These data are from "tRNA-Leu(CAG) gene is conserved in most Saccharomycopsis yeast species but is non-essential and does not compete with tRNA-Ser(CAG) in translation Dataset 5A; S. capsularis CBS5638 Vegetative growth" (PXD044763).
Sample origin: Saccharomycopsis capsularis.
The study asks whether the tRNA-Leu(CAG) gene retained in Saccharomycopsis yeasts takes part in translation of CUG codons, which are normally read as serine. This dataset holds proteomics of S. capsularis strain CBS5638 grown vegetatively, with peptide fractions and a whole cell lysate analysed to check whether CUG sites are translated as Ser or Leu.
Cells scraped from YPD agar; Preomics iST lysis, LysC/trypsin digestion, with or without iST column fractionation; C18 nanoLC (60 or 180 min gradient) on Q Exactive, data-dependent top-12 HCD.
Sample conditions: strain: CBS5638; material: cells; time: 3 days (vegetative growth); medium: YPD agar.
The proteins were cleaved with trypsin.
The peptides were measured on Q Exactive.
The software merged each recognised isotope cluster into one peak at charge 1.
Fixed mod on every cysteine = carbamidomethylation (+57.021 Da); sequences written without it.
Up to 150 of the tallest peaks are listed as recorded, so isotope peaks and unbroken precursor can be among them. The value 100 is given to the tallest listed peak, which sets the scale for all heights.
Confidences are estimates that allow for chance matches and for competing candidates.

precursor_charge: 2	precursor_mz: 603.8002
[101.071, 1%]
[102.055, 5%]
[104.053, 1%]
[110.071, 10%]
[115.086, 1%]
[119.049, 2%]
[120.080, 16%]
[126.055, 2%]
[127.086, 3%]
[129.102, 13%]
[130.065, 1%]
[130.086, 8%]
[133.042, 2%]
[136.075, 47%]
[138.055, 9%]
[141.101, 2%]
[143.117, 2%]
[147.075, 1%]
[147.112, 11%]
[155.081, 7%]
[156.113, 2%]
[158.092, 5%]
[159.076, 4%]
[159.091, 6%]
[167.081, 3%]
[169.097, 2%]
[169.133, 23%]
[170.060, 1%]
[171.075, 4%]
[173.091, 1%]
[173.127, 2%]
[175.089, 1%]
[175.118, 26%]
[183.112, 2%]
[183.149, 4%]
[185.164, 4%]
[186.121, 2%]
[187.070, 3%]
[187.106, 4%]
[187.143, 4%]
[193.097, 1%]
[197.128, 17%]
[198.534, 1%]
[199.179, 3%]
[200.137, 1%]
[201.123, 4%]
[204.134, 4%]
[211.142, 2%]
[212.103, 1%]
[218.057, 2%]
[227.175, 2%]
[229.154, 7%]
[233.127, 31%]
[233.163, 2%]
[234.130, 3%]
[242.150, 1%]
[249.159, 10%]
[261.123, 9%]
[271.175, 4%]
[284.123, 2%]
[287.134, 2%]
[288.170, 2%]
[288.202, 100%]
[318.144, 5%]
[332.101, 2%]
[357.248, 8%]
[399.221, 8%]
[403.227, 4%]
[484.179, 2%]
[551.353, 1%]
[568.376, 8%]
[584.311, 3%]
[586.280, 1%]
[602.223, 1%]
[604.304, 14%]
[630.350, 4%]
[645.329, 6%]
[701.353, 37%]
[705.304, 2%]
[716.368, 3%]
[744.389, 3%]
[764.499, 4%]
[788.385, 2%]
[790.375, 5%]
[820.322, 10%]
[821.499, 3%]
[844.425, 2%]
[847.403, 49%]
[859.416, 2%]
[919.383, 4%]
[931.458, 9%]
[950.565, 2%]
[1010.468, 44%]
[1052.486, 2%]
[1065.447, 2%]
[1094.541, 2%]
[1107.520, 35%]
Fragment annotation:
133.04: immonium C(cam)
136.08: immonium Y
158.09: y1-NH3+
169.13: a2+
175.12: y1+
197.13: b2+
218.06: internal GC
233.13: internal PY-CO
234.13: internal PY-CO M+1
261.12: internal PY
271.18: y2-NH3+
288.20: y2+
318.14: internal PYG
332.10: internal GCN
403.23: y3+
630.35: y5+
790.38: y6+
847.40: y7+
919.38: b8+
1010.47: y8+
1107.52: y9+
Peptide: VPYGCNIDIR
Match confidence: 0.99
Modified residues: only the fixed ones
Molecular formula: C52H83N15O16S
Calculated monoisotopic mass: 1205.5863 Da
Share of listed intensity explained: 56%
Bonds covered: 8 of 9
From protein: GPN-loop GTPase (DASC09_044830, A0AAV5QQF9)
Precursor neutral mass: 1205.586 Da